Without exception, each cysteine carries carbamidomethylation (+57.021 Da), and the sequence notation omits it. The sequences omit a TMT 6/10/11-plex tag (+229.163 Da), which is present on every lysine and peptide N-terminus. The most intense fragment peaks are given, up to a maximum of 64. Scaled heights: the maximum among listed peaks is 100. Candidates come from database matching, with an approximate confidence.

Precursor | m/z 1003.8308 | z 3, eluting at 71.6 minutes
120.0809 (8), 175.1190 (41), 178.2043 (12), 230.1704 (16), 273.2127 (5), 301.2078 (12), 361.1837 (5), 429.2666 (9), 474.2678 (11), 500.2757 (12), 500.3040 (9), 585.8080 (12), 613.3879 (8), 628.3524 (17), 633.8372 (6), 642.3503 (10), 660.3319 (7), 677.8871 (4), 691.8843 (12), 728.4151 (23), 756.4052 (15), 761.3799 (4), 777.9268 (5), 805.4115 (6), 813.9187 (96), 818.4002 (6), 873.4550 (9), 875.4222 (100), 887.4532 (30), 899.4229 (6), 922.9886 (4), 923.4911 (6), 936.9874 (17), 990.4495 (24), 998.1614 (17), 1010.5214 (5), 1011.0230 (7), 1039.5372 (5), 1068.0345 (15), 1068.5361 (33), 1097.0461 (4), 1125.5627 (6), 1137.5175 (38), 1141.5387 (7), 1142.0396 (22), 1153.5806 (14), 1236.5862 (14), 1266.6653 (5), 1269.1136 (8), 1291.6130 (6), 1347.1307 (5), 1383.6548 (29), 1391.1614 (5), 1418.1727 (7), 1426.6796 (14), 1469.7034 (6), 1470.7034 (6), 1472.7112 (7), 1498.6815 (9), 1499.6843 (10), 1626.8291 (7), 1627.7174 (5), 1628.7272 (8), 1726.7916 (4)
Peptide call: AQALDRDGNLVEDFVFDGGTGEIADR (prob. 99%)
PTMs: only the fixed ones
Molecular formula: C126[13C]4H202N35[15N]O46
Theoretical neutral mass: 3008.4678 Da
Share of listed intensity explained: 82%
Bonds covered: 21 of 25
From protein: L-2-hydroxyglutarate dehydrogenase, mitochondrial (L2hgdh, Q91YP0)
Position in protein: 407-432
Organism: Mus musculus
Measured neutral mass: 3008.471 Da
Peak labels: y1 = 175.1190, y3 = 361.1837, y4 = 474.2678, y6 = 660.3319, y7 = 761.3799, y8 = 818.4002, y9 = 875.4222, y10 = 990.4495, y11 = 1137.5175, y12 = 1236.5862, y13 = 1383.6548, y14 = 1498.6815, y15 = 1627.7174, y16 = 1726.7916, y21^2 = 1141.5387, b1 = 301.2078, b2 = 429.2666, b3 = 500.3040, b4 = 613.3879, b5 = 728.4151, b7^2 = 500.2757, b9^2 = 585.8080, b10^2 = 642.3503, b11^2 = 691.8843, b12^2 = 756.4052, b13 = 1626.8291, b13^2 = 813.9187, b14^2 = 887.4532, b15^2 = 936.9874, b16^2 = 1010.5214, b17^2 = 1068.0345, b8-NH3 = 1039.5372, b9-NH3 = 1153.5806, b10-NH3 = 1266.6653, b10-NH3^2 = 633.8372, b13-NH3^2 = 805.4115, a1 = 273.2127, precursor-NH3^3 = 998.1614, imm(F) = 120.0809, tag ion = 230.1704, b16^2+i = 1011.0230, b17^2+i = 1068.5361, y14+i = 1499.6843, y15+i = 1628.7272

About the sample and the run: The analysed material came from Mus musculus. Protease used: trypsin. Acquisition: HCD on Orbitrap Fusion Lumos.